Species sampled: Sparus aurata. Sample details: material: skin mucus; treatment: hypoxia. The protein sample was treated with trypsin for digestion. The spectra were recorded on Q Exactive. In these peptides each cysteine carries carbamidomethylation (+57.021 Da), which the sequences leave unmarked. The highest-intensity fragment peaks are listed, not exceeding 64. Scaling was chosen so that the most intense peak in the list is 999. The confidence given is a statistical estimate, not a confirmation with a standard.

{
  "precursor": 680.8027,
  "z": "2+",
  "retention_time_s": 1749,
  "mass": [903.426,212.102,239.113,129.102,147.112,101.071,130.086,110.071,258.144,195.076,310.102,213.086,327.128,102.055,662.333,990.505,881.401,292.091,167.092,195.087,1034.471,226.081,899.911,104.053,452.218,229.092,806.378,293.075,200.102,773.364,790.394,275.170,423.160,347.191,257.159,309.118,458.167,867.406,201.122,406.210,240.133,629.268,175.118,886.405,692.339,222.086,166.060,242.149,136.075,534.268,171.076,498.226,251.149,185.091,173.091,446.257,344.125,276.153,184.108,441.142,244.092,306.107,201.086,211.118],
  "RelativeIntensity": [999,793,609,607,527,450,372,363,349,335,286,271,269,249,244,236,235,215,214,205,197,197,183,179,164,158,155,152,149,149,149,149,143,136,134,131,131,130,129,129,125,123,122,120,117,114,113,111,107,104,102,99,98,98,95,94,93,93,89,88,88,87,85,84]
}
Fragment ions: Imm-Q = 101.071 | Imm-M = 104.053 | y1-H2O = 129.102 | y1-NH3 = 130.086 | y1 = 147.112 | a2 = 184.108 | internal PD-CO = 185.091 | b2-NH3 = 195.076 | internal AQ = 200.102 | b2 = 212.102 | internal PD = 213.086 | y2-H2O = 257.159 | y2-NH3 = 258.144 | y2 = 275.170 | b3-H2O = 309.118 | b3-NH3 = 310.102 | b3 = 327.128 | internal PDM = 344.125 | y3 = 406.210 | b4-NH3 = 441.142 | y8++ = 452.218 | b4 = 458.167 | internal PNSAQ = 498.226 | y4 = 534.268 | internal PNSAQM = 629.268 | y6 = 692.339 | y7 = 806.378 | y8-NH3 = 886.405 | y8 = 903.426 | y9 = 1034.471
Call: NPDMPNSAQMQK
Posterior probability: 0.99
Other candidates: none
Chemical formula: C54H89N17O20S2
Monoisotopic mass: 1359.5911 Da
Precursor mass error: -0.2 ppm
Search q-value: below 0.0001
Protein: SNF2 related chromatin remodeling ATPase 5 (SMARCA1, A0A671UXN3)
Precursor neutral mass: 1359.591 Da
Order not shown by the fragments: N1-P2, S7-A8